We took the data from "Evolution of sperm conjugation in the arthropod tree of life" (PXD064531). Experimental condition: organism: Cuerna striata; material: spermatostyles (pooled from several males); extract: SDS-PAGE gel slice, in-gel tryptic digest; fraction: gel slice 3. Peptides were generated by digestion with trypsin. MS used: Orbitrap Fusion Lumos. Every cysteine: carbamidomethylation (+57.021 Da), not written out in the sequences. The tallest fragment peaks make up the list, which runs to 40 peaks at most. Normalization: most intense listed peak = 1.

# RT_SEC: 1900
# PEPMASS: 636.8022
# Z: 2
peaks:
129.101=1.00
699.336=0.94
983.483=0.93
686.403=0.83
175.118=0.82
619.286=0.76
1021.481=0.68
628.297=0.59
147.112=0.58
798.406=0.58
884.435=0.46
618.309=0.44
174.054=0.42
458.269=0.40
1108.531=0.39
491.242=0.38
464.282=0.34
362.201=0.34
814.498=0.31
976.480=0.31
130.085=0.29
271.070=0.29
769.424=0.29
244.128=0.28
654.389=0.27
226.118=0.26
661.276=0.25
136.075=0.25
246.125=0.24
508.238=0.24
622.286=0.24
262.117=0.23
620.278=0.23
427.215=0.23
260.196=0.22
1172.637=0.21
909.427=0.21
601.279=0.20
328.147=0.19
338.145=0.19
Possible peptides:
#1 AW(diox)GQVAHESQK - 90%
Modifications: dioxidation on W2 | Elemental formula: C54H81N17O19 | Calculated monoisotopic mass: 1271.5895 Da | Share of listed intensity explained: 40% | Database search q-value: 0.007
Fragment annotation:
| m/z | ion |
|---|---|
| 147.112 | y1 |
| 362.201 | y3 |
| 491.242 | y4 |
| 628.297 | y5 |
| 699.336 | y6 |
| 798.406 | y7 |
| 983.483 | y9 |
| 601.279 | y10++ |
| 129.101 | y1-H2O |
| 130.085 | y1-NH3 |
| 909.427 | y8-NH3 |
| 262.117 | a2 |
| 338.145 | internal-AHE |